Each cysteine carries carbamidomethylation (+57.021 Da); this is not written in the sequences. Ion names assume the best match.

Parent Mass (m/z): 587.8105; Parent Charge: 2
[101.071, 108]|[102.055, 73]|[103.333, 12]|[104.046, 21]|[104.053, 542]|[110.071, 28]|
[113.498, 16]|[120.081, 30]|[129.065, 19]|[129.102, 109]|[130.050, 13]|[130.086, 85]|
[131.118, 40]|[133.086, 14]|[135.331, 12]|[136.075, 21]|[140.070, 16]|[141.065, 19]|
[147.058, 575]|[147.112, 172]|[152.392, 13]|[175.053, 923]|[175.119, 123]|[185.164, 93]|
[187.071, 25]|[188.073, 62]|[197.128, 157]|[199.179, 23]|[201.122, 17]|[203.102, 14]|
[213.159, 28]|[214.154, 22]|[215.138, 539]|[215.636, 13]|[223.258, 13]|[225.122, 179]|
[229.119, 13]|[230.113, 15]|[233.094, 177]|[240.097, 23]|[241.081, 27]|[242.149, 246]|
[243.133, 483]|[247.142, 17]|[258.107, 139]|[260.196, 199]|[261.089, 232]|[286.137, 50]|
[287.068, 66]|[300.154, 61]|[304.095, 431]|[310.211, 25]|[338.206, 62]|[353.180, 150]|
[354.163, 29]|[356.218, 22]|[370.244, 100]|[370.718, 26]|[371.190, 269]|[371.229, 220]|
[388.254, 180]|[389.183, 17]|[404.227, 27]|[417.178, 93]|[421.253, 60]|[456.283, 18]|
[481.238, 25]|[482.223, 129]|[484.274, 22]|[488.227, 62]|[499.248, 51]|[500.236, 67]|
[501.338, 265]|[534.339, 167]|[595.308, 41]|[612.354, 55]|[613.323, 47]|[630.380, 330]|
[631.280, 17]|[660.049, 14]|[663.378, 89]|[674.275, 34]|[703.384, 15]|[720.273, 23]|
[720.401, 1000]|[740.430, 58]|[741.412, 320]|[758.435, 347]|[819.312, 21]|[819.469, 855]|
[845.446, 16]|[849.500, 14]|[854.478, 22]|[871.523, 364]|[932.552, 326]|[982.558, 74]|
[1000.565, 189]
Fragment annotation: 101.071 (Q immonium), 102.055 (E immonium), 104.053 (M immonium), 129.102 (y1-18), 130.086 (y1-17), 147.058 (a1), 147.112 (y1), 175.053 (b1), 214.154 (internal LQ-28), 215.138 (internal EL-28), 225.122 (internal EL-18), 230.113 (internal QE-28), 240.097 (internal QE-18), 242.149 (internal LQ), 243.133 (internal EL), 258.107 (internal QE), 260.196 (y2), 304.095 (b2), 353.180 (internal ELQ-18), 370.244 (y3-18), 370.718 (y6-18^2), 371.190 (internal ELQ), 371.229 (y3-17), 388.254 (y3), 389.183 (a3), 417.178 (b3), 484.274 (internal LQEI), 499.248 (internal QEIQ), 500.236 (internal ELQE), 501.338 (y4), 630.380 (y5), 674.275 (b5), 740.430 (y6-18), 741.412 (y6-17), 758.435 (y6), 871.523 (y7), 982.558 (y8-18), 1000.565 (y8)
Call: (carb)-MELQEIQLK
Estimated probability: 50%
Other candidates: (carb)-MEIQEIQLK (prob. 35%)

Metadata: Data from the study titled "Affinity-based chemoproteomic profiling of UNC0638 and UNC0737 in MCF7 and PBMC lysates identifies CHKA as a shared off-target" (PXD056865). Sample from Homo sapiens. Conditions of this sample: strain: peripheral blood mononuclear cells; material: whole cell lysate; extract: affinity pull-down on immobilised UNC0965 (biotinylated UNC0638). Proteolysis was carried out with trypsin. Measurements were performed with Q Exactive as the instrument. These are deconvoluted peaks, so an ion of higher charge, the precursor included, can appear at its 1+ m/z.